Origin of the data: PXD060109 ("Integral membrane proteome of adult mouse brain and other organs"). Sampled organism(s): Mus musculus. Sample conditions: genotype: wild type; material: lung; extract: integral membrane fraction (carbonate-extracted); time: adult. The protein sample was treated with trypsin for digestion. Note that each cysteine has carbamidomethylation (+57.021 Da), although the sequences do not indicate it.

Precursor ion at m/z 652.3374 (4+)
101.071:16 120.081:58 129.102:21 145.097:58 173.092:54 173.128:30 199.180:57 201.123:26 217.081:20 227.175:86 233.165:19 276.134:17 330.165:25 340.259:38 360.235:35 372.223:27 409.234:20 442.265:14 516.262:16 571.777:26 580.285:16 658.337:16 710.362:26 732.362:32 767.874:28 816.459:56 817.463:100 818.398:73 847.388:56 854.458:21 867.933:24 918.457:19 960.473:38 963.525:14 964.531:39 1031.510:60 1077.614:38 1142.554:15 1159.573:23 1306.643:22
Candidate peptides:
1) TALGVSELTVTDLFQAIDQEDKGR (prob. 99%)
Monoisotopic mass: 2605.3235 Da | Precursor error: -1.2 ppm | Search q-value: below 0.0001 | From protein: Lysophosphatidylcholine acyltransferase 1 (Lpcat1, Q3TFD2) | Position in protein: 447-470 | Taxon: Mus musculus | Residues whose order the peaks leave open: T1-A2, L3-V5, S6-E7, Q19-D21, K22-R24
Ion assignments: 101.071 imm Q, 120.081 imm F, 145.097 a2, 173.092 b2, 173.128 int TV-CO, 201.123 int TV, 217.081 int SE, 276.134 int FQ, 330.165 int SEL, 360.235 y3, 442.265 b5, 516.262 y9²⁺, 571.777 y10-NH3²⁺, 580.285 y10²⁺, 658.337 b7, 710.362 y12²⁺, 732.362 y6, 767.874 y13²⁺, 818.398 y14²⁺, 847.388 y7, 854.458 b9-H2O, 867.933 y15²⁺, 918.457 y16²⁺, 960.473 y8, 1031.510 y9, 1142.554 y10-NH3, 1159.573 y10, 1306.643 y11
Likely co-fragmented peptide: LLLFPFLSPQK [z=2] - 227.175 b2, 340.259 b3, 372.223 y3, 816.459 y7, 963.525 y8